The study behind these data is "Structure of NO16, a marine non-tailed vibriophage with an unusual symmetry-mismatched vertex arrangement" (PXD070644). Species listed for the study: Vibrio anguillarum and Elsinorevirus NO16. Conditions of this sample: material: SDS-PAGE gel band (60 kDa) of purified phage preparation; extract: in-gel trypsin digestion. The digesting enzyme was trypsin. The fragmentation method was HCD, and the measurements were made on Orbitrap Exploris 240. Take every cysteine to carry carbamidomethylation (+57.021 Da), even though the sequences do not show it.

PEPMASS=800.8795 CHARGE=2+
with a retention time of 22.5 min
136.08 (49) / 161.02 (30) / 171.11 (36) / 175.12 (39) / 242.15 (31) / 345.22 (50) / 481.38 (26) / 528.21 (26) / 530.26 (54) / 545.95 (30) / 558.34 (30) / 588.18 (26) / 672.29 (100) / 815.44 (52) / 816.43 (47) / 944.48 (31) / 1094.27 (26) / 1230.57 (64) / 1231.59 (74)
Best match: AGLEGDNEEQNVGIR, confident, 99%
Modifications: none
Formula: C64H105N21O27
Intensity explained: 36%
Cleavages seen: 7 of 14
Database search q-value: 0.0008
Species: Vibrio anguillarum
Observed mass: 1599.744 Da
Annotation: 1230.57 y11+ | 815.44 y7+ | 345.22 y3+ | 175.12 y1+ | 944.48 y8+ | 242.15 b3+ | 558.34 y5+